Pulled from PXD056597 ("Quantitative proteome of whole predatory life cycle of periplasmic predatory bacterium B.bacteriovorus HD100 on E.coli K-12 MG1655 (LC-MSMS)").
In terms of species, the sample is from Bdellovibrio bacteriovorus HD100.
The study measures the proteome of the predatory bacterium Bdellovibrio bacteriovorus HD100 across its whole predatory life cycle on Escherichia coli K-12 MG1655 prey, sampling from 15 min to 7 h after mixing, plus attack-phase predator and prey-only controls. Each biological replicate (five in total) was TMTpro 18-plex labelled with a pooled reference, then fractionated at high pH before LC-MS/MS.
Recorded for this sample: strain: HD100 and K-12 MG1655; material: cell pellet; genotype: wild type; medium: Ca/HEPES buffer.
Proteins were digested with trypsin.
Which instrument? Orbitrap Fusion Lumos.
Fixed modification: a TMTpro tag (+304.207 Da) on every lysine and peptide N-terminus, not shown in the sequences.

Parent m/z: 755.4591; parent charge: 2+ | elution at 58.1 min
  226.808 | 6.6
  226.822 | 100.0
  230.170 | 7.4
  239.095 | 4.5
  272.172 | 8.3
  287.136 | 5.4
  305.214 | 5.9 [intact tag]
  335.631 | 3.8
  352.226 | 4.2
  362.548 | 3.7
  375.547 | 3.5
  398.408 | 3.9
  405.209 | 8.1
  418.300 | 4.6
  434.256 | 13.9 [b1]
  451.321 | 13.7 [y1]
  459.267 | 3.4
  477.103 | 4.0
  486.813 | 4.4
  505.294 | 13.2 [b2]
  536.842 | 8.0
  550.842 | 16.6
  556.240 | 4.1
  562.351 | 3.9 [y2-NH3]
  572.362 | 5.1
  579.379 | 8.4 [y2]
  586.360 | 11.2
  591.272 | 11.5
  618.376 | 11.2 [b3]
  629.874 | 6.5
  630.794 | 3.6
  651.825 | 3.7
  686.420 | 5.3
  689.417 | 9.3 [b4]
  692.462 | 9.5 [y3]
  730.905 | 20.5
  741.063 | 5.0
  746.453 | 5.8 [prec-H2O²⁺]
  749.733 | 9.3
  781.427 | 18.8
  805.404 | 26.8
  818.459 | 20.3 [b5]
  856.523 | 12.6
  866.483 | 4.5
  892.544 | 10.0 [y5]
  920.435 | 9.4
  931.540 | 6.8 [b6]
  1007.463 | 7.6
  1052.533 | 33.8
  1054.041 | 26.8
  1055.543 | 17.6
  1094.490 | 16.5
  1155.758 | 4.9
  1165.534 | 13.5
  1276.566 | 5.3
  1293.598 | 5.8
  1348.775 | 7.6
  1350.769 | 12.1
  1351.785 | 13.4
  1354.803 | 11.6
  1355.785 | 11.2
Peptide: EAIAEIQK
Confidence: confident, 99%
Precursor error: -1.5 ppm
Matched intensity: 19%
Bond coverage: 7 of 7
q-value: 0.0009
Source protein: Copper-transporting ATPase copA (copA, Q6ML02)
Protein positions: 556-563
Protein's organism: Bdellovibrio bacteriovorus
Measured neutral mass: 1508.904 Da
Likely co-fragmented peptide: LRELGVQASSDTIGETER, 3+, precursor 755.74. Ions: y3 405.209, y5 591.272, y7 805.404, y8 920.435, y9 1007.463, y10 1094.490, y11 1165.534, y12 1293.598